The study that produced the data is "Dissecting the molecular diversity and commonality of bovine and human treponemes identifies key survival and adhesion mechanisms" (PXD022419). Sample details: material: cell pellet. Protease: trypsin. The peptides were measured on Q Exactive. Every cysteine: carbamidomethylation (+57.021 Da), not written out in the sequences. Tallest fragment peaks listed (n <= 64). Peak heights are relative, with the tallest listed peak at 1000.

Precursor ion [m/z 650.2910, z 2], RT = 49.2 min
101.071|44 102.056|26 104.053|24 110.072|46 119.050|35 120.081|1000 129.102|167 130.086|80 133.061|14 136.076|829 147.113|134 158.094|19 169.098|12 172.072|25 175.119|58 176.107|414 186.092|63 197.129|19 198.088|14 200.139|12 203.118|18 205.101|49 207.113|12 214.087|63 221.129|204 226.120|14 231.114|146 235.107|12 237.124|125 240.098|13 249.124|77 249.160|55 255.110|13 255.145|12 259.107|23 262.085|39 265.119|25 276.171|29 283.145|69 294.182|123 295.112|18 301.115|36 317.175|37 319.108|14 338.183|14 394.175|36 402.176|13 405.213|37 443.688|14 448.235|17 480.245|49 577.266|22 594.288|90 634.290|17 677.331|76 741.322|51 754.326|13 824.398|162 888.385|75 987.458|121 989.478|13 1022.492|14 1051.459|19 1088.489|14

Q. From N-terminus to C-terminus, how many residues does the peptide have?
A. 10 residues long.

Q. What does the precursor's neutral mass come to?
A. 1298.567 Da. Working: subtract the proton mass 1.00728 from the m/z, then multiply by 2.

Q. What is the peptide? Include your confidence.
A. FTYFM[+15.9949]NGEFK
ID confidence: 0.99
Also possible: none in contention

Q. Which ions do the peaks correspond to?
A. 102.056 -> immonium E | 104.053 -> immonium M | 120.081 -> immonium F | 129.102 -> y1-H2O | 130.086 -> y1-NH3 | 136.076 -> immonium Y | 147.113 -> y1 | 172.072 -> int NG | 221.129 -> a2 | 231.114 -> b2-H2O | 237.124 -> int TY-CO | 249.124 -> b2 | 262.085 -> int M[+15.9949]N | 265.119 -> int TY | 276.171 -> y2-H2O | 294.182 -> y2 | 295.112 -> int FM[+15.9949] | 301.115 -> int NGE | 319.108 -> int M[+15.9949]NG | 394.175 -> b3-H2O | 405.213 -> y3-H2O | 480.245 -> y4 | 577.266 -> y5-NH3 | 594.288 -> y5 | 741.322 -> y6 | 824.398 -> y7-CH4SO | 888.385 -> y7 | 987.458 -> y8-CH4SO | 1051.459 -> y8

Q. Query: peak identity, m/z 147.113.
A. You are looking at y1 at m/z 147.113, which corresponds to the last residue (K), charge 1+.